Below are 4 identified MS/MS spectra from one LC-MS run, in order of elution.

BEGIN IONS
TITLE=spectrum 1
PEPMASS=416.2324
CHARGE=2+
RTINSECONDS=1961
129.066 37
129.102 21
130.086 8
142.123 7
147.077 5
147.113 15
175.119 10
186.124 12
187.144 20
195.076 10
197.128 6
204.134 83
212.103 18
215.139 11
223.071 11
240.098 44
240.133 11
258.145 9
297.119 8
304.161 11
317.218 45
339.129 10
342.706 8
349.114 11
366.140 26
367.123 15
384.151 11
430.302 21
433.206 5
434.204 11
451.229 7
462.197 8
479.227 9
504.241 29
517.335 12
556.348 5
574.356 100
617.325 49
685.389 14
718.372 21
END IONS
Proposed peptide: EQGSLLGK
Certainty: 99%
Other possibilities: none in contention
Mods: none
Calculated mass: 830.4498 Da
Source protein: Multifunctional protein CAD (CAD, P27708)
Peaks accounted for:
129.102  y1-H2O
130.086  y1-NH3
147.113  y1
186.124  y2-H2O
204.134  y2
240.098  b2-H2O
240.133  internal-GSL-H2O
258.145  internal-GSL
297.119  b3-H2O
317.218  y3
342.706  y7-H2O^2+
384.151  b4-H2O
430.302  y4
517.335  y5
556.348  y6-H2O
574.356  y6
685.389  y7-NH3

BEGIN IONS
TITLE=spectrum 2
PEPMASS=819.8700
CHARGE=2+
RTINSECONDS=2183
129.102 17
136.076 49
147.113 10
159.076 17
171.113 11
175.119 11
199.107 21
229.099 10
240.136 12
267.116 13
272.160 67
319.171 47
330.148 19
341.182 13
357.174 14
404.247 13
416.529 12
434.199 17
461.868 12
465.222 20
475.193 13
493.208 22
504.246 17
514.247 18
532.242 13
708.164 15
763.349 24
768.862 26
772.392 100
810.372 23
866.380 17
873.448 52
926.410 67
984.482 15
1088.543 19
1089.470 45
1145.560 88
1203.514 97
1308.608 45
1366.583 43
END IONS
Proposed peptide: TPMYGSQTPLQDGSR at M+1
Certainty: 90%
Other possibilities: none in contention
Mods: none
Calculated mass: 1636.7515 Da
Source protein: Transcription elongation factor SPT5 (SUPT5H, O00267)
Peaks accounted for:
136.076  imm Y
171.113  a2
175.119  y1
199.107  b2
229.099  internal-PM
319.171  y3
330.148  b3
357.174  internal-LQD
434.199  y4
475.193  b4-H2O
493.208  b4
768.862  y14^2+
772.392  y7
810.372  prec-H2O^2+
866.380  b8
873.448  y8
984.482  y9-NH3
1088.543  y10
1145.560  y11
1308.608  y12

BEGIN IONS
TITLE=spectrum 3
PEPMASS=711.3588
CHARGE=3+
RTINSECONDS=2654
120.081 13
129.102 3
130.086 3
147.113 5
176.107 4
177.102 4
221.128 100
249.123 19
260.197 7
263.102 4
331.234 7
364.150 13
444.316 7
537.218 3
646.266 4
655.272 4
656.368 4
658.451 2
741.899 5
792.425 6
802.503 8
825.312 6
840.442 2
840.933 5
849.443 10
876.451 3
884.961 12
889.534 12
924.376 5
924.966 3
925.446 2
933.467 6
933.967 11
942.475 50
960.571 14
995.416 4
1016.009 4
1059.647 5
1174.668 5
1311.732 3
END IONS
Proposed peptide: TFDANTGNHDVASGSTILALK
Certainty: 99%
Other possibilities: none in contention
Mods: none
Calculated mass: 2131.0546 Da
Source protein: Complement C1q tumor necrosis factor-related protein 2 (C1QTNF2, Q9BXJ5)
Peaks accounted for:
120.081  imm F
129.102  y1-H2O
130.086  y1-NH3
147.113  y1
221.128  a2
249.123  b2
260.197  y2
263.102  internal-FD
331.234  y3
364.150  b3
444.316  y4
537.218  b10^2+
656.368  y13^2+
658.451  y6
741.899  y15^2+
792.425  y16^2+
802.503  y8
840.442  y17-H2O^2+
840.933  y17-NH3^2+
849.443  y17^2+
876.451  y18-NH3^2+
884.961  y18^2+
889.534  y9
933.467  y19-H2O^2+
933.967  y19-NH3^2+
942.475  y19^2+
960.571  y10
1016.009  y20^2+
1059.647  y11
1174.668  y12
1311.732  y13

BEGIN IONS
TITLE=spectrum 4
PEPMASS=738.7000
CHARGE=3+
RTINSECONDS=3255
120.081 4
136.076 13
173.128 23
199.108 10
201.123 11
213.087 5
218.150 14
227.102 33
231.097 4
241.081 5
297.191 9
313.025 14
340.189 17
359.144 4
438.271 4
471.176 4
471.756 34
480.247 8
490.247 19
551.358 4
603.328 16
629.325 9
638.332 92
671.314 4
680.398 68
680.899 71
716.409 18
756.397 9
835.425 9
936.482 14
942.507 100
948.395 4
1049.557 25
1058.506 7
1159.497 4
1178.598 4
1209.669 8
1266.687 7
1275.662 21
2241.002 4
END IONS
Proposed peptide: EEETPAYQGPGIPELLSPMR
Certainty: 90%
Other possibilities: none in contention
Mods: none
Calculated mass: 2213.0674 Da
Source protein: Protein OS-9 (OS9, Q13438)
Peaks accounted for:
136.076  imm Y
231.097  a2
241.081  b2-H2O
340.189  internal-IPE
471.176  b4-H2O
471.756  y8^2+
490.247  y4
603.328  y5
716.409  y6
942.507  y8
948.395  b8
1159.497  b11
1209.669  y11
1266.687  y12

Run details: The sample analysed here came from Homo sapiens. Enzyme used for proteolysis: trypsin. Fragmentation | HCD.